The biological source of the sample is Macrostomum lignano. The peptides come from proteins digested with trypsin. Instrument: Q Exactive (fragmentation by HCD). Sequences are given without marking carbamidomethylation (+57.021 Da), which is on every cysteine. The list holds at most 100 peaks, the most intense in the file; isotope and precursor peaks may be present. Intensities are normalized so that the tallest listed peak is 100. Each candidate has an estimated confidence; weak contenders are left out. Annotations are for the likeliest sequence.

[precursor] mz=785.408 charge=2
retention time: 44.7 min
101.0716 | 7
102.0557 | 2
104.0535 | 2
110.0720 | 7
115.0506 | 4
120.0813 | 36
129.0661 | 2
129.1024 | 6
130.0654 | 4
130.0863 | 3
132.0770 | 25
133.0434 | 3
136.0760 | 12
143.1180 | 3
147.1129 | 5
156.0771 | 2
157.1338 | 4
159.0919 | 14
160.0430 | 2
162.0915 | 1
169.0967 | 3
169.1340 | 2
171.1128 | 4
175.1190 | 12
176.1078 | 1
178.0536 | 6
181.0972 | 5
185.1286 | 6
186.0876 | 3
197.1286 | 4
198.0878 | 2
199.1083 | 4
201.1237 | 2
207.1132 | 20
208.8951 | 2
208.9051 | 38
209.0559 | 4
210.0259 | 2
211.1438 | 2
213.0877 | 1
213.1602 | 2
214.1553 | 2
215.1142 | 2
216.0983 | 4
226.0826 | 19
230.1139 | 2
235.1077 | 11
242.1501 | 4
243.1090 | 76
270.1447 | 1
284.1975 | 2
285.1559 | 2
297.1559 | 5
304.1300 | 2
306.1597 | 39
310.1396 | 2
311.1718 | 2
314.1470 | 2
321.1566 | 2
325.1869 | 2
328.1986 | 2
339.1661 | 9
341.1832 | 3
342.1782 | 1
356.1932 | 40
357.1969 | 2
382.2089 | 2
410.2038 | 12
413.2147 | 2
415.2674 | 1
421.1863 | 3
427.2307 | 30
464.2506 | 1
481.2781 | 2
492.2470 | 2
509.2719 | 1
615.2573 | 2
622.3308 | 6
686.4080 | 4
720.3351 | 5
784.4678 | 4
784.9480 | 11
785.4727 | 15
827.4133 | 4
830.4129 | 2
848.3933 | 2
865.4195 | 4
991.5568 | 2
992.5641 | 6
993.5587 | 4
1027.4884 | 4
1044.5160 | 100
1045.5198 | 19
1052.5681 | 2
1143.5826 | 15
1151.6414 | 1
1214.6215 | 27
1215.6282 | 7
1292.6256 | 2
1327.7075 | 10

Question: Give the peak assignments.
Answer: 175.1190 [y1], 306.1597 [y2], 421.1863 [y3], 720.3351 [y6], 848.3933 [y7], 1044.5160 [y9], 1143.5826 [y10], 1214.6215 [y11], 1327.7075 [y12], 243.1090 [b2], 356.1932 [b3], 427.2307 [b4], 1027.4884 [y9-NH3], 226.0826 [b2-NH3], 339.1661 [b3-NH3], 410.2038 [b4-NH3], 509.2719 [b5-NH3], 215.1142 [a2], 328.1986 [a3], 143.1180 [int AV-CO], 157.1338 [int IA-CO], 169.1340 [int VP-CO], 171.1128 [int AV], 185.1286 [int IA], 186.0876 [int QG], 197.1286 [int VP], 214.1553 [int QI-CO], 242.1501 [int QI], 284.1975 [int IAV], 285.1559 [int VQG], 325.1869 [int PVQ], 382.2089 [int PVQG], 101.0716 [imm(Q)], 102.0557 [imm(E)], 104.0535 [imm(M)], 357.1969 [b3 iso1], 1045.5198 [y9 iso1], 1215.6282 [y11 iso1]

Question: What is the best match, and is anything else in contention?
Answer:
1. NQIAVPVQGLEDMR - secure

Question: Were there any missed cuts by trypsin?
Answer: There are none.

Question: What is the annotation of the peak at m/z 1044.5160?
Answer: That peak, m/z 1044.5160, is y9: the last 9 residues (PVQGLEDMR), charge 1+.

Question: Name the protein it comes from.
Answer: Uncharacterized protein (BOX15_Mlig033710g1, A0A267GBR5), residues 136 to 149 (shared; other genes: 1).